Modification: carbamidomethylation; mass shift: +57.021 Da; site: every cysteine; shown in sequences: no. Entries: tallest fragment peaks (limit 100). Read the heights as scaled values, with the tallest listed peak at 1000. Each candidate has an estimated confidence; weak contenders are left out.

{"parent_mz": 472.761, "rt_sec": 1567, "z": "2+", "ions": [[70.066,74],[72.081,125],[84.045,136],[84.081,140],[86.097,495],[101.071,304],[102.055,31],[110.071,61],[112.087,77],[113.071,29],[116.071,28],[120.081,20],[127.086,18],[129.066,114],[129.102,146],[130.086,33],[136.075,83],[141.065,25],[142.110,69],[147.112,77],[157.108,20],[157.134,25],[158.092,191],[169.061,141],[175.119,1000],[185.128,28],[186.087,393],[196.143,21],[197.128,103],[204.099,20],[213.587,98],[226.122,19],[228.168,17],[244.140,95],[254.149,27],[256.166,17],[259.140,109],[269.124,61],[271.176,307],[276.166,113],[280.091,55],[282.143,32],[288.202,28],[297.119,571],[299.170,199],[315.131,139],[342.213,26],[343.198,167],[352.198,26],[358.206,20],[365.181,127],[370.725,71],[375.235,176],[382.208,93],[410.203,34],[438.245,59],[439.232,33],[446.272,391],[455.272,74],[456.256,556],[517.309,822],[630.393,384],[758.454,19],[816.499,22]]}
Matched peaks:
- y1, 175.119
- y2, 276.166
- y3, 375.235
- y4, 446.272
- y5, 517.309
- y6, 630.393
- y7, 758.454
- b3, 315.131
- y1-H2O, 157.108
- y1-NH3, 158.092
- y2-NH3, 259.140
- y3-NH3, 358.206
- y7-H2O²⁺, 370.725
- b2-H2O, 169.061
- b3-H2O, 297.119
- b4-H2O, 410.203
- a1, 102.055
- IA-CO internal, 157.134
- IA internal, 185.128
- GQ internal, 186.087
- IAA internal, 256.166
- GQI internal, 299.170
- AAVT internal, 343.198
- imm. V, 72.081
- imm. E-H2O, 84.045
- imm. L/I, 86.097
- imm. Q, 101.071
- imm. R-NH3, 112.087
First choice: EGQIAAVTR
Estimated probability: 99%
Formula: C39H69N13O14
Calculated mass: 943.5087 Da
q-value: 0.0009
Protein match: non-specific serine/threonine protein kinase (DPMN_004239, A0A9D4MPZ4)
Measured neutral mass: 943.507 Da
Residues whose order the peaks leave open: E1-G2

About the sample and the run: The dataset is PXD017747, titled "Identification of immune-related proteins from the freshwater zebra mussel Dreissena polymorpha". organism=Dreissena polymorpha. The peptides result from digestion with trypsin. Analysis was carried out on Q Exactive HF.